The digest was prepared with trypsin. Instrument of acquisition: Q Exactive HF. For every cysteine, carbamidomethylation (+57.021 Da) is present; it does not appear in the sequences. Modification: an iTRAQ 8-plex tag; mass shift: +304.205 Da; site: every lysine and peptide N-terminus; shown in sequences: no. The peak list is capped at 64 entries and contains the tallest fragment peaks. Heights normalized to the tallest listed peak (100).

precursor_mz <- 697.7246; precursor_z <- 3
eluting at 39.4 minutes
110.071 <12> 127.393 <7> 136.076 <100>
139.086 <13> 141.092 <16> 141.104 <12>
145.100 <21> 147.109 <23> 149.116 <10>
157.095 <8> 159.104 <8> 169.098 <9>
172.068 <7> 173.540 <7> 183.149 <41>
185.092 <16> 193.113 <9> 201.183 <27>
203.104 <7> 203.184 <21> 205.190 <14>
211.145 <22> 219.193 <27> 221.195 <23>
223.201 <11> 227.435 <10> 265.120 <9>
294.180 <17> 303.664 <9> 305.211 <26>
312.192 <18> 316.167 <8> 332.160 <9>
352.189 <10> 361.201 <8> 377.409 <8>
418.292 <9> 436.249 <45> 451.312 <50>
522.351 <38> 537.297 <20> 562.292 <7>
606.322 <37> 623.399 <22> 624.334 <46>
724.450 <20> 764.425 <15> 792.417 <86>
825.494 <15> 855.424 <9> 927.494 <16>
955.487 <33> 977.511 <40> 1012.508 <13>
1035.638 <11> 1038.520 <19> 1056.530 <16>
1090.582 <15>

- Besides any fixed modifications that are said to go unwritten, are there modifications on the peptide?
  No modification to report.

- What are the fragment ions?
  Y immonium 136.076, b5 792.417, y1 451.312, b3 624.334, b1 436.249, int. PL-CO 183.149, y2 522.351, b3-H2O 606.322, b6 955.487, whole tag 305.211, int. PL 211.145, y3 623.399, y4 724.450, b2 537.297, b7-H2O 1038.520, int. TPL 312.192, int. TPL-H2O 294.180, b7 1056.530, int. SP 185.092, y5 825.494, a5 764.425, y7 1035.638, int. PA 169.098, int. PAY 332.160, int. SP-CO 157.095

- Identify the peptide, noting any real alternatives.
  {"MTSPAYTPLTTTAK": "99%"}